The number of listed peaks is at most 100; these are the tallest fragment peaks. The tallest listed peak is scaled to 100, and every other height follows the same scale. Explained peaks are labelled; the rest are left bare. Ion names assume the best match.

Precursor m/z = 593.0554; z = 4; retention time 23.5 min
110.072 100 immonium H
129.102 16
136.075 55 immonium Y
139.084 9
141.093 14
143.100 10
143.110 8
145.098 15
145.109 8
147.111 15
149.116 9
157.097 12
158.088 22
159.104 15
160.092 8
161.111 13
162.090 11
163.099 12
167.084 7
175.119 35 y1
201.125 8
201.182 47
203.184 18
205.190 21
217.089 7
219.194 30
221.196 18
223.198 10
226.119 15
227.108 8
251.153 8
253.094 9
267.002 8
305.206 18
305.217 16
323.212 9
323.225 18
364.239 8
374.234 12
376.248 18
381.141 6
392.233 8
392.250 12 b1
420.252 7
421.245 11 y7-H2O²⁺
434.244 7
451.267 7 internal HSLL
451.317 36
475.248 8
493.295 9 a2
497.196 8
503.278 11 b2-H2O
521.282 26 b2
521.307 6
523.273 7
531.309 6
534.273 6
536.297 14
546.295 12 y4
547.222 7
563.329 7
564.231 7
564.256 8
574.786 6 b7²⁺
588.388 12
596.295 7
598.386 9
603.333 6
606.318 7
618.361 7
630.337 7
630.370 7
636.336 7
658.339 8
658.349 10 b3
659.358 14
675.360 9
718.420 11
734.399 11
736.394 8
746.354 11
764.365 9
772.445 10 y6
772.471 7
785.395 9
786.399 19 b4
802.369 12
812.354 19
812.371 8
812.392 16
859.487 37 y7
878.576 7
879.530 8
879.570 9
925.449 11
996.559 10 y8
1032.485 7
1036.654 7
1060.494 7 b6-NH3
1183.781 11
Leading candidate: [iTRAQ8plex]-SEHQYQAPQHSLLELER
Probability: 99%
Modifications: an iTRAQ 8-plex tag on the N-terminus; Elemental formula: C96[13C]7H161N30[15N]O33; Calculated mass: 2368.2078 Da; Mass error: -6.5 ppm; Explained intensity: 29%; Backbone bonds with an ion: 10 of 16; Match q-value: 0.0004; Protein match: NAD(+) diphosphatase (NUDT13, A0ABI7ZQ66); Protein's organism: Felis catus; Residues whose order the peaks leave open: Y5-A7, P8-Q9, E14-E16

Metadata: Taxonomy: Felis catus. Sample conditions: time: 7 days post-infection. Digestion enzyme: trypsin. Recorded on TripleTOF 5600.